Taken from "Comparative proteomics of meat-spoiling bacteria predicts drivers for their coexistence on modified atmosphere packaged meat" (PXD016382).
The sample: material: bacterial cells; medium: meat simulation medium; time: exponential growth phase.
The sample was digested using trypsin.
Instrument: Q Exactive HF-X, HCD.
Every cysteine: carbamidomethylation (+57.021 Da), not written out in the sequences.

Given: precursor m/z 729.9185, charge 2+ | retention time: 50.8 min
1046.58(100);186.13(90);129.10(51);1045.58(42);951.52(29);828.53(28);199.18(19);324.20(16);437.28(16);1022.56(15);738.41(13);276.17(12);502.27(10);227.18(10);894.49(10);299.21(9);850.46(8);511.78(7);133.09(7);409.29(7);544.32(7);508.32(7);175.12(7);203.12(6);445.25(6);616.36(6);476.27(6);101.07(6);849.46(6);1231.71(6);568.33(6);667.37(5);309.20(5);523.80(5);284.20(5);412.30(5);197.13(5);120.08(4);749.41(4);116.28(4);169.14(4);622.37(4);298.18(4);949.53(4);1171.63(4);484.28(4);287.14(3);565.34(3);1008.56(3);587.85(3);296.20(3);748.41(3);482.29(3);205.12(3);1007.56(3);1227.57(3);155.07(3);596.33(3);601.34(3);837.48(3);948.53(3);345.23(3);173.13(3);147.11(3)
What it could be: {"(-17.03)-QLVLAGGVAANHGLR": "good"}
PTMs: cyclisation to pyroglutamate on the N-terminus | Calculated monoisotopic mass: 1457.8103 Da | Precursor error: +8.3 ppm | Cleavages seen: 11 of 14 | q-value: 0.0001 | Taxon: Carnobacterium divergens | Neutral mass: 1457.822 Da | Stretches of unproven order: Q1-V3, G13-L14
Matched peaks: 101.07 -> imm(Q), 175.12 -> y1, 197.13 -> a2, 284.20 -> internal VLA, 296.20 -> a3, 324.20 -> b3, 345.23 -> y3, 409.29 -> a4, 437.28 -> b4, 476.27 -> y10²⁺, 482.29 -> y4, 508.32 -> b5, 511.78 -> y11²⁺, 565.34 -> b6, 568.33 -> y12²⁺, 596.33 -> y5, 622.37 -> b7, 667.37 -> y6, 738.41 -> y7, 837.48 -> y8, 951.52 -> y10, 1022.56 -> y11